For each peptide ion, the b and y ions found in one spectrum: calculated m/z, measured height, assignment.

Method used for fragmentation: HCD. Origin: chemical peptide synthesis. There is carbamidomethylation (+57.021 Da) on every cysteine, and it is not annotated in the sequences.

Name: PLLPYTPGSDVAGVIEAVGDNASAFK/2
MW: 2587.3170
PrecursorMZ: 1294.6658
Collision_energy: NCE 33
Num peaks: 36
147.113 5 y1
211.144 100 b2
294.181 15 y2
324.228 52 b3
365.218 11 y3
421.281 12 b4
452.250 16 y4
523.287 9 y5
584.344 9 b5
637.330 24 y6
685.392 28 b6
752.357 6 y7
782.445 1 b7
809.379 51 y8
908.447 22 y9
952.473 30 y20++
979.484 27 y10
1002.997 8 y21++
1041.525 2 b10
1084.529 2 y22++
1108.527 24 y11
1133.055 13 y23++
1140.594 2 b11
1189.597 3 y24++
1211.631 3 b12
1221.611 29 y12
1320.679 7 y13
1367.721 4 b14
1377.701 25 y14
1448.738 23 y15
1480.805 2 b15
1547.806 10 y16
1662.833 4 y17
1749.865 3 y18
1806.887 4 y19
1903.940 29 y20

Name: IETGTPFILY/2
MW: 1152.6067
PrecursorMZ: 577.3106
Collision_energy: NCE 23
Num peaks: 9
182.081 77 y1
243.134 12 b2
295.165 69 y2
408.249 5 y3
502.251 15 b5
652.370 30 y5
746.372 37 b7
859.456 100 b8
972.540 34 b9

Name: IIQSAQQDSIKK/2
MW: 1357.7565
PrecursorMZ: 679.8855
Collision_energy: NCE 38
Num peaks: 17
147.113 20 y1
227.175 35 b2
275.208 45 y2
355.234 13 b3
388.292 11 y3
423.738 2 y7++
459.256 2 y8++
475.324 44 y4
502.772 2 y9++
590.351 30 y5
623.344 2 y11++
718.409 25 y6
846.468 23 y7
917.505 42 y8
1004.537 100 y9
1132.596 40 y10
1245.680 7 y11

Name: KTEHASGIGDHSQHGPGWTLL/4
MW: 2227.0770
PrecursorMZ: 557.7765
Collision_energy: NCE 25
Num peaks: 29
132.102 44 y1
245.186 26 y2
248.629 2 b4++
284.148 3 b5++
327.664 1 b6++
346.234 2 y3
359.193 1 b3
378.516 1 b11+++
412.717 1 b8++
495.899 2 b14+++
496.251 4 b4
498.741 2 b10++
514.906 2 b15+++
547.257 1 b16+++
566.264 7 b17+++
567.270 5 b11++
628.291 29 b18+++
661.973 100 b19+++
674.816 1 b13++
699.668 19 b20+++
700.668 9 y20+++
743.345 4 b14++
771.856 3 b15++
787.889 1 y15++
831.405 2 y16++
848.893 4 b17++
941.933 2 b18++
992.456 3 b19++
996.474 1 b10

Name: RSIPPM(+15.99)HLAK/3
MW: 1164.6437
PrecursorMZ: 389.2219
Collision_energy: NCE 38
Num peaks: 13
147.113 17 y1
218.150 8 y2
227.642 8 b4++
234.650 2 y4++
244.140 24 b2
331.234 6 y3
357.224 100 b3
405.221 2 y7++
454.277 3 b4
468.293 7 y4
551.330 7 b5
698.365 8 b6
712.381 2 y6

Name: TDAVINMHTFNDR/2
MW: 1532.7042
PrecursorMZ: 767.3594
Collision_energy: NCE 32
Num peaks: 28
175.119 19 y1
217.082 40 b2
288.119 100 b3
290.146 2 y2
387.187 34 b4
395.186 6 y6++
404.189 5 y3
460.706 3 y7++
500.271 5 b5
517.727 11 y8++
551.257 13 y4
565.769 3 b10++
574.269 20 y9++
614.314 3 b6
623.803 9 y10++
652.305 31 y5
659.322 12 y11++
716.836 3 y12++
745.355 4 b7
789.364 45 y6
882.414 2 b8
920.404 28 y7
983.461 1 b9
1034.447 74 y8
1147.531 55 y9
1246.600 7 y10
1317.637 4 y11
1359.600 1 b12

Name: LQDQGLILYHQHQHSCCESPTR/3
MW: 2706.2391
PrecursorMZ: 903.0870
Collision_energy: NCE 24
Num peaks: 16
175.119 11 y1
242.150 53 b2
357.177 18 b3
460.251 11 y4
655.341 13 b6
655.349 13 b11++
787.907 11 b13++
832.344 18 y13++
856.437 12 b14++
913.876 43 y14++
970.418 67 y15++
1026.960 44 y16++
1112.013 52 y18++
1133.446 15 y9
1176.042 32 y19++
1233.556 100 y20++

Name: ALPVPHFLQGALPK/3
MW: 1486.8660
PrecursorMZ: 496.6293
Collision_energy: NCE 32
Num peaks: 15
147.113 6 y1
185.128 19 b2
244.166 55 y2
357.250 6 y3
485.308 10 y5
505.793 36 y9++
554.319 100 y10++
603.853 6 y11++
613.367 12 y6
652.380 7 y12++
726.451 14 y7
873.519 32 y8
1010.578 7 y9
1060.594 7 b10
1107.631 19 y10

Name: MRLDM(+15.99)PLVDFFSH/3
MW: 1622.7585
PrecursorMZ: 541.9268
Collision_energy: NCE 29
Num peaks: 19
156.077 30 y1
201.120 1 b3++
243.109 24 y2
258.634 3 b4++
288.149 1 b2
332.151 50 b5++
380.678 26 b6++
390.177 10 y3
437.220 11 b7++
481.243 10 y8++
486.754 3 b8++
516.260 23 b4
537.246 16 y4
652.273 44 y5
663.295 100 b5
751.341 60 y6
864.425 5 y7
873.432 14 b7
961.478 7 y8

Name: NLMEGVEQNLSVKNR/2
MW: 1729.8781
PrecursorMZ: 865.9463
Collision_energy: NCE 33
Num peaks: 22
175.119 57 y1
228.134 72 b2
289.162 17 y2
417.257 28 y3
488.217 3 b4
516.325 11 y4
545.239 4 b5
603.357 34 y5
622.341 23 y11++
644.307 4 b6
686.863 15 y12++
716.441 18 y6
752.383 40 y13++
773.350 6 b7
808.925 10 y14++
830.484 38 y7
958.543 51 y8
1087.585 91 y9
1186.654 20 y10
1243.675 100 y11
1372.718 61 y12
1503.758 34 y13